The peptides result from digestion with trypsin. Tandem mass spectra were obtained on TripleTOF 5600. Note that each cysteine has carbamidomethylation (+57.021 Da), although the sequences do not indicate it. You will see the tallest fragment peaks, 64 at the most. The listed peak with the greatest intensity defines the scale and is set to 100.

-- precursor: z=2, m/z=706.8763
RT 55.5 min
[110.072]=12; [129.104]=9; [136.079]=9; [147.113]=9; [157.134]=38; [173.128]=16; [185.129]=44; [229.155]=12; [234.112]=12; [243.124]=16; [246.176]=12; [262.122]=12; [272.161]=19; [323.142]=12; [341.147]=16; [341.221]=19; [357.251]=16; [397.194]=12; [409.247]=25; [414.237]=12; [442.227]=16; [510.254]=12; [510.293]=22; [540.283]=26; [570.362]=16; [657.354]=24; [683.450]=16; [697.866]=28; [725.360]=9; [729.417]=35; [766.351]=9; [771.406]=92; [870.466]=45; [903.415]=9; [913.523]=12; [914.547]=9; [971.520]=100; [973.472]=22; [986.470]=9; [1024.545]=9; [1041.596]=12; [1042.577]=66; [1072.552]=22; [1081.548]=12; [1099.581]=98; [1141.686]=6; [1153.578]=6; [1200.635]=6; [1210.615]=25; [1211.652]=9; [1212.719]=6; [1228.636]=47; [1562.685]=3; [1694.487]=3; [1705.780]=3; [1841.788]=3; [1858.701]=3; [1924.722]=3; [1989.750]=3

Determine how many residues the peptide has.
The peptide has 13 residues.

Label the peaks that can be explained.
[(147.113, "y1 +K"), (409.247, "y3 +YV"), (510.293, "y4 +T"), (657.354, "y5 +F"), (771.406, "y6 +N"), (870.466, "y7 +V"), (971.520, "y8 +T"), (1099.581, "y10 +GA"), (1228.636, "y11 +E"), (185.129, "b2 +AL"), (442.227, "b5 +EGA"), (129.104, "y1-H2O"), (229.155, "y2-NH3"), (1024.545, "y9-H2O"), (1210.615, "y11-H2O"), (157.134, "a2"), (414.237, "a5"), (697.866, "parent-H2O^2+"), (262.122, "int. NF"), (272.161, "int. ATV"), (136.079, "imm(Y)")]

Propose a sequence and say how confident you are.
ALEGATVNFTYVK
Reliability: 0.99